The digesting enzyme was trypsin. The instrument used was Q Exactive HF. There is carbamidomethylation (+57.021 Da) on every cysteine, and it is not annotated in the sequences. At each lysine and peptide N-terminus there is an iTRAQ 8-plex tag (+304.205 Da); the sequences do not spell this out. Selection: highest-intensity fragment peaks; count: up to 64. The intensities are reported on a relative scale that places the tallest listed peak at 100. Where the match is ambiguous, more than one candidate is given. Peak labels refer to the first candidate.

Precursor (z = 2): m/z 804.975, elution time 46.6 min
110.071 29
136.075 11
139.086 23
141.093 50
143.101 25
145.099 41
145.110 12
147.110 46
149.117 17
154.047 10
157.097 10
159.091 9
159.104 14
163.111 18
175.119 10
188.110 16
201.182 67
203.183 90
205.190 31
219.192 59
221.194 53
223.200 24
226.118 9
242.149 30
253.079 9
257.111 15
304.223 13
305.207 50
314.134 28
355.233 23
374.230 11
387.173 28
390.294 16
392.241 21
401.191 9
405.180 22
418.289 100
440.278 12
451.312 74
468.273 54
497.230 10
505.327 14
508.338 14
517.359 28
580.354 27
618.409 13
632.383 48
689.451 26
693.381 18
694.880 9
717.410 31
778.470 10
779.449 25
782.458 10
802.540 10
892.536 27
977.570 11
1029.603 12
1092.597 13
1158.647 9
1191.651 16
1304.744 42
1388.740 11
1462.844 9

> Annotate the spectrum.
451.312 [y(1) +K], 580.354 [y(2) +E], 717.410 [y(3) +H], 977.570 [y(5) +FL], 1092.597 [y(6) +D], 1191.651 [y(7) +V], 418.289 [b(1) +L], 517.359 [b(2) +V], 632.383 [b(3) +D], 779.449 [b(4) +F], 892.536 [b(5) +L], 1029.603 [b(6) +H], 390.294 [a(1)], 110.071 [imm. H], 305.207 [intact tag]

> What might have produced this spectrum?
LVDFLHEK
Posterior probability: 0.90

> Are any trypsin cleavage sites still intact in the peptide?
No missed sites.

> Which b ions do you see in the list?
b1, b2, b3, b4, b5 and b6.

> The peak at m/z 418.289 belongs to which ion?
m/z 418.289 corresponds to b(1), i.e. the first residue (L), charge 1+.